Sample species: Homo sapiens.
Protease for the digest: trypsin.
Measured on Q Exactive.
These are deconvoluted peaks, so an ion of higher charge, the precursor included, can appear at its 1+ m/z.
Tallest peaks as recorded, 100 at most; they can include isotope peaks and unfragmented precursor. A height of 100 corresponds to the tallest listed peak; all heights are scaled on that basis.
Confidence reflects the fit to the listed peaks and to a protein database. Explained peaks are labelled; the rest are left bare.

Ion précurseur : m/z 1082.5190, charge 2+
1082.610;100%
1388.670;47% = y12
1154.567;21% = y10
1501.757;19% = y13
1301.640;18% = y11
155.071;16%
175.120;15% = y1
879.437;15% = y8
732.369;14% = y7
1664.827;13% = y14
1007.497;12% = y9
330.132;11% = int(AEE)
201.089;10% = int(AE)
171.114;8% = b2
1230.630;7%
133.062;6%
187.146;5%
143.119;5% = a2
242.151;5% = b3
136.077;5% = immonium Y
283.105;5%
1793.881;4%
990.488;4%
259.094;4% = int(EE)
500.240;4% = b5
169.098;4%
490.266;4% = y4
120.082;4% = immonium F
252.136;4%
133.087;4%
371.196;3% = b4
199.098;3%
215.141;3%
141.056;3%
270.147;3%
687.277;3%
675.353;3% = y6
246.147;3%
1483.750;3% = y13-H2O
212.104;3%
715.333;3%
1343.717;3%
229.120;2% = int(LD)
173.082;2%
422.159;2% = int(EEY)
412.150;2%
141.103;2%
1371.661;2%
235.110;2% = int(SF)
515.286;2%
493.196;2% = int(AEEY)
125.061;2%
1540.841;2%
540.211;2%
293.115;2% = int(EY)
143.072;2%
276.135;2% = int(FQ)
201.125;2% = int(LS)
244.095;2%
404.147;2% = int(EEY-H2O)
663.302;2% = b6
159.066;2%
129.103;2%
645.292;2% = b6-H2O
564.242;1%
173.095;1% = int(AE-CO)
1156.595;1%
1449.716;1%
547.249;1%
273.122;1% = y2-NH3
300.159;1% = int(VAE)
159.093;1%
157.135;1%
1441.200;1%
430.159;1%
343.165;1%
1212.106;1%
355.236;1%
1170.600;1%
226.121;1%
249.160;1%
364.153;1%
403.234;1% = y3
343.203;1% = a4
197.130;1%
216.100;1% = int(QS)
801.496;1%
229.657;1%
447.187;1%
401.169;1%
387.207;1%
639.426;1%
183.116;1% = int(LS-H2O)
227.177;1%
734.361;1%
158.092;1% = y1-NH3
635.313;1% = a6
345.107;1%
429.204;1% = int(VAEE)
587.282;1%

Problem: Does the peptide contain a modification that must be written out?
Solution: Negative.

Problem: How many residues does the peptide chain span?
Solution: Peptide length = 19 residues.

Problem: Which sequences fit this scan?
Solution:
  AVAEEYLSFFQFGGQSLDR - 0.99

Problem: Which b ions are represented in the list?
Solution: b2, b3, b4, b5 and b6.

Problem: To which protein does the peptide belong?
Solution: PH and SEC7 domain-containing protein 4 (PSD4, Q8NDX1), residues 619 to 637.

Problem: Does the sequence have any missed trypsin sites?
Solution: Missed sites: 0.

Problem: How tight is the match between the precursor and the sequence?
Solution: The mass error is -1.8 ppm, as the calculated m/z is 1082.5209.